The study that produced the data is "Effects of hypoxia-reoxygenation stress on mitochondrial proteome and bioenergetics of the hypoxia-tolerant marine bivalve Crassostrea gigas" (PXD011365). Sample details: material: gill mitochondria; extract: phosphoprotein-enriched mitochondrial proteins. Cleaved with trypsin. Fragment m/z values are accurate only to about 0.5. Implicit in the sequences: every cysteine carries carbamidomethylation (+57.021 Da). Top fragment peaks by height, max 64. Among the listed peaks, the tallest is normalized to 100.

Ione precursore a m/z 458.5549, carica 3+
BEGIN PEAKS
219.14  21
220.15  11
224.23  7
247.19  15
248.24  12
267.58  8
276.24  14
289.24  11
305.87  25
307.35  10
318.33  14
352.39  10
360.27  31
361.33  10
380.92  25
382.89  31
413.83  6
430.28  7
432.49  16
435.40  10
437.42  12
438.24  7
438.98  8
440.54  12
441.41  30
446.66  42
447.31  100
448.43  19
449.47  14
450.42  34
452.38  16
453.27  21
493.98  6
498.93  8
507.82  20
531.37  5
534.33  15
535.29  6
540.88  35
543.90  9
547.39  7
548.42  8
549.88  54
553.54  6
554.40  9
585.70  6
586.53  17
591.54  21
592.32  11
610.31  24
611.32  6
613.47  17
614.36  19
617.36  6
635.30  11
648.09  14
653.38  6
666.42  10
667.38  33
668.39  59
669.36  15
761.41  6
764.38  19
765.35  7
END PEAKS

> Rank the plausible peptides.
- FKFPDEYSANR, 99%

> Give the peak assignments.
- 224.23: y4++
- 276.24: b2
- 289.24: y2
- 305.87: y5++
- 318.33: b5++
- 360.27: y3
- 361.33: y3 M+1
- 382.89: b6++
- 430.28: y4-NH3
- 447.31: y4
- 448.43: y4 M+1
- 507.82: b8++
- 549.88: y9++
- 610.31: y5
- 611.32: y5 M+1
- 617.36: b5-H2O
- 635.30: b5
- 764.38: b6
- 765.35: b6 M+1

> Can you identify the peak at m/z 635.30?
It is b5 at m/z 635.30: the first 5 residues (FKFPD), charge 1+.

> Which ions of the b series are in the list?
b2, b5, b6 and b8.